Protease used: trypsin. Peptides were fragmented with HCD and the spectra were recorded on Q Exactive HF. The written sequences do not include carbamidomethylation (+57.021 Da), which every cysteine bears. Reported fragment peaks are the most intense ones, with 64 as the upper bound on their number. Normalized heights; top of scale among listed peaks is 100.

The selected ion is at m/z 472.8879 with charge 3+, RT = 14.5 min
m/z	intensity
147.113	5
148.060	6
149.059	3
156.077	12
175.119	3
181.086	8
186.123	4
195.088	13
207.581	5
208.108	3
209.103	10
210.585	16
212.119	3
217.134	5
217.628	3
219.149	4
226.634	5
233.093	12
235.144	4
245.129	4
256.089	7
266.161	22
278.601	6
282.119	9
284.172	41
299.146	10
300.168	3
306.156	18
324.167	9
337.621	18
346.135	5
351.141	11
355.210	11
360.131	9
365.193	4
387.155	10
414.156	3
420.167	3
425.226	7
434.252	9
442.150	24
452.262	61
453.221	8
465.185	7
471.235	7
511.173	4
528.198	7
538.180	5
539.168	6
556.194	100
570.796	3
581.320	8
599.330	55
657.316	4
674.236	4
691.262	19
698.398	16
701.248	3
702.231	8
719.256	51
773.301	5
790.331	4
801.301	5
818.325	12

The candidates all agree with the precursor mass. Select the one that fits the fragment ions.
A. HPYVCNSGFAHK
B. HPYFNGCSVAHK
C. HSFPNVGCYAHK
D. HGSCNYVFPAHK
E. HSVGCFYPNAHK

Option D. Counting the matched b and y ions gives 3 for A, 3 for B, 3 for C, 16 for D and 5 for E.

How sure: very strong
Marked peaks: 556.19 = b5+, 452.26 = y4+, 599.33 = y5+, 719.26 = b6+, 284.17 = y2+, 442.15 = b4+, 266.16 = y2-H2O+, 691.26 = a6+, 306.16 = int(PAH), 698.40 = y6+, 195.09 = b2+, 818.33 = b7+, 355.21 = y3+, 209.10 = int(AH), 282.12 = b3+, 360.13 = b6++, 434.25 = y4-H2O+, 453.22 = int(FPAH), 702.23 = b6-NH3+, 528.20 = a5+, 278.60 = b5++, 539.17 = b5-NH3+, 226.63 = y4++, 801.30 = b7-NH3+, 147.11 = y1+, 538.18 = b5-H2O+, 217.13 = int(FP-CO), 790.33 = a7+, 245.13 = int(FP), 414.16 = a4+, 701.25 = b6-H2O+, 300.17 = y5++